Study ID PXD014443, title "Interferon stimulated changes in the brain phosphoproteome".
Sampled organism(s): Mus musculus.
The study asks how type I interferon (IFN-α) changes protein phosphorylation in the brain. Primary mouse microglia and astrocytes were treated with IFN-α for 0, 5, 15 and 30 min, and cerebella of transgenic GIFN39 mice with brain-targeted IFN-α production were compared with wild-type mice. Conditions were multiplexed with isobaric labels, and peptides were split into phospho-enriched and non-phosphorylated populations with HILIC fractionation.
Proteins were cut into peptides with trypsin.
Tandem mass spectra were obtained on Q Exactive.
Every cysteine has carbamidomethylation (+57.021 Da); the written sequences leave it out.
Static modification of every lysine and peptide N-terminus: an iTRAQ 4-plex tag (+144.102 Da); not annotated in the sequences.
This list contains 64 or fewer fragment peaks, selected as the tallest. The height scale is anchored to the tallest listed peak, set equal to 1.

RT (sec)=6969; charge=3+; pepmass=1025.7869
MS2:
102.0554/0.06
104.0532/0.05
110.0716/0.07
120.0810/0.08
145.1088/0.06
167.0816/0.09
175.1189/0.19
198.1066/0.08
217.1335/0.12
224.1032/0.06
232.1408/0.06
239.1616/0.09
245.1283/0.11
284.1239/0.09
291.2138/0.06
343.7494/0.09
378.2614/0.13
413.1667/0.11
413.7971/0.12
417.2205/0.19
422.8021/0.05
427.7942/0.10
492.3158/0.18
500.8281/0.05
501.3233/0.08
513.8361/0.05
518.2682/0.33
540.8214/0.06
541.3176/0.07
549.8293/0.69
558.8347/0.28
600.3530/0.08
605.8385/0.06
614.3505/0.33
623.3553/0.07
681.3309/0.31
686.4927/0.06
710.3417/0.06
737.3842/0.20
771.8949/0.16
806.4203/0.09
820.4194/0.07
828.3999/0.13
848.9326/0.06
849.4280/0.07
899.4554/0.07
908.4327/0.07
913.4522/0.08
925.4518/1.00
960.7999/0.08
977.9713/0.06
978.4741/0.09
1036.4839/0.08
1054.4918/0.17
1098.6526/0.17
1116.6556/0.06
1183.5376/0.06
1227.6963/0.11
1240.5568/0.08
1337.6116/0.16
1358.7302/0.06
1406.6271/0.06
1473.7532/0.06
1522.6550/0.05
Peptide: RLKS(+79.97)VEDEMDS(+79.97)PGEEPFYTGQGR (0.99)
Mods: phosphorylation on S4 and phosphorylation on S11; Molecular formula: C119[13C]6H197N33[15N]2O49P2S; Precursor error: +1.7 ppm; Intensity explained: 70%; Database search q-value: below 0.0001; Source protein: Nuclear factor 1 A-type (Nfia, Q02780); Position in protein: 300-322; Measured neutral mass: 3074.339 Da; Order taken from the database: R1-K3, S4-S11, G20-Q21
Peaks accounted for: 175.1189 -> y1, 232.1408 -> y2, 417.2205 -> y4, 518.2682 -> y5, 681.3309 -> y6, 828.3999 -> y7, 925.4518 -> y8, 1054.4918 -> y9, 1183.5376 -> y10, 1240.5568 -> y11, 1337.6116 -> y12, 686.4927 -> b3, 343.7494 -> b3++, 908.4327 -> y8-NH3, 1036.4839 -> y9-H2O, 1406.6271 -> y13-H3PO4, 378.2614 -> b4-H3PO4++, 427.7942 -> b5-H3PO4++, 492.3158 -> b6-H3PO4++, 1098.6526 -> b7-H3PO4, 549.8293 -> b7-H3PO4++, 1227.6963 -> b8-H3PO4, 614.3505 -> b8-H3PO4++, 1358.7302 -> b9-H3PO4, 1473.7532 -> b10-H3PO4, 737.3842 -> b10-H3PO4++, 217.1335 -> int. PF-CO, 245.1283 -> int. PF, 284.1239 -> int. PGE, 413.1667 -> int. PGEE, 102.0554 -> Imm-E, 104.0532 -> Imm-M, 120.0810 -> Imm-F, 145.1088 -> intact tag